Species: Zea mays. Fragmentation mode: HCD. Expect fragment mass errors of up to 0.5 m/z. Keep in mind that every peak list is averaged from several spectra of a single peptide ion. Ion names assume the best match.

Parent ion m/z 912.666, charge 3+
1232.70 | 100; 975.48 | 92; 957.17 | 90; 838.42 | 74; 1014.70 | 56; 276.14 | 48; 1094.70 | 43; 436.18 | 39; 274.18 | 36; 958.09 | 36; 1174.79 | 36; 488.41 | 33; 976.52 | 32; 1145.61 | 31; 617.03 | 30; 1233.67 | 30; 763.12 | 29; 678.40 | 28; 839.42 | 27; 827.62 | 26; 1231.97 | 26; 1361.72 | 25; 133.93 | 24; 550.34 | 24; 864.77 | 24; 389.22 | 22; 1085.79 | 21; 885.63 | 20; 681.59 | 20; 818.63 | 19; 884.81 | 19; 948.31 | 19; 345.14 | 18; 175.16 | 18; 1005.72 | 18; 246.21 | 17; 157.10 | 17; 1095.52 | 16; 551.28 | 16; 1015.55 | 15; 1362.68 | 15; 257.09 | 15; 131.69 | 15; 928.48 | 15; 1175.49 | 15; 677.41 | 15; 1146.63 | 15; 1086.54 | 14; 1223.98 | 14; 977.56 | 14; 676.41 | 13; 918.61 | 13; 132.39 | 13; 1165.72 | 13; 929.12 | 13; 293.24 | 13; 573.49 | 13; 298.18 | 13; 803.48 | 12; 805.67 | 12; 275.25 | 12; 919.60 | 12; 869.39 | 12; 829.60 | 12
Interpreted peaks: 1232.70 is y10, 975.48 is y7, 957.17 is y16(2+), 838.42 is y6, 1014.70 is y17(2+), 1094.70 is y18(2+), 436.18 is y3, 274.18 is b2, 1174.79 is y19(2+), 488.41 is y7(2+), 976.52 is y7 13C, 1145.61 is y9, 617.03 is y10(2+), 1233.67 is y10 13C, 763.12 is y12(2+), 678.40 is y5, 839.42 is y6 13C, 827.62 is y13(2+), 1231.97 is y20(2+), 1361.72 is y11, 550.34 is y4, 389.22 is b3, 681.59 is y11(2+), 884.81 is y14(2+), 175.16 is y1, 246.21 is a2, 157.10 is y1-H2O, 1362.68 is y11 13C, 928.48 is y15(2+), 1146.63 is y9 13C, 573.49 is y9(2+)
Peptide call: IC[Carbamidomethyl]DC[Carbamidomethyl]C[Carbamidomethyl]DGSDEYESGIHC[Carbamidomethyl]QNTC[Carbamidomethyl]R (confidence 0.99)
Elemental formula: C103H158N34O44S5